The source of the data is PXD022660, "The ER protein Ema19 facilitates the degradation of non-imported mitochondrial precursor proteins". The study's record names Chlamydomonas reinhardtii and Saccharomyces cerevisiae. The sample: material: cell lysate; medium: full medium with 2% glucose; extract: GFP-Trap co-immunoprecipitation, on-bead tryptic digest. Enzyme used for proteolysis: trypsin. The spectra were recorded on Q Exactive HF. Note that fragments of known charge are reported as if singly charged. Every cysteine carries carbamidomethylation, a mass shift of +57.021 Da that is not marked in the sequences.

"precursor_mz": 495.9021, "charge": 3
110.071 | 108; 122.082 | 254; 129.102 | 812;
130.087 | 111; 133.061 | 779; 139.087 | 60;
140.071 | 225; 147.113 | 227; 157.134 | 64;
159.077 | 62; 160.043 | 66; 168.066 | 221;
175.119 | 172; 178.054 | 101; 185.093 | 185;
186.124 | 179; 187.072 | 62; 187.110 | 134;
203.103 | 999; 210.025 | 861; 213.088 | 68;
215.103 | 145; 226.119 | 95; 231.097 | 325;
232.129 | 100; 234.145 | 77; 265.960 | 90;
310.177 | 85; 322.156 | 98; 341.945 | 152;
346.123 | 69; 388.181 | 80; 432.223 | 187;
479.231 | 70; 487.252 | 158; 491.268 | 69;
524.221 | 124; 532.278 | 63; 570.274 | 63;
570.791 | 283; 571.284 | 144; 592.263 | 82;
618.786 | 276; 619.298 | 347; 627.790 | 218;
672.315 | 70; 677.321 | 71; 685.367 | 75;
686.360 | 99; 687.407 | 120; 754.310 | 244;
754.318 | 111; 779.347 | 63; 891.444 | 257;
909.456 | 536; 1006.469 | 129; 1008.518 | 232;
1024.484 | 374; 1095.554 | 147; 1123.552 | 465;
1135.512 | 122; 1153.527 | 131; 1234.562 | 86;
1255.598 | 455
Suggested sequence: TEDHRDISGKDVN
Estimated probability: 99%
Runners-up: none
Modified residues: none; Elemental formula: C59H96N20O25; Theoretical neutral mass: 1484.6855 Da; Precursor error: -0.7 ppm; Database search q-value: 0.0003; From protein: Ubiquitin carboxyl-terminal hydrolase 1 (UBP1, P25037); Observed mass: 1484.684 Da
Marked peaks:
ion	m/z
a2	203.10
y1	133.06
y10-NH3	1123.55
y11	1255.60
y6	619.30
b2	231.10
y10++	570.79
b11-H2O++	618.79
b6	754.31
b11++	627.79
y2-NH3	215.10
internal DHRD	524.22
imm(H)	110.07
y2	232.13
internal SGKD	388.18
b12++	677.32
b3	346.12
b2-H2O	213.09
y5	532.28
b10++	570.27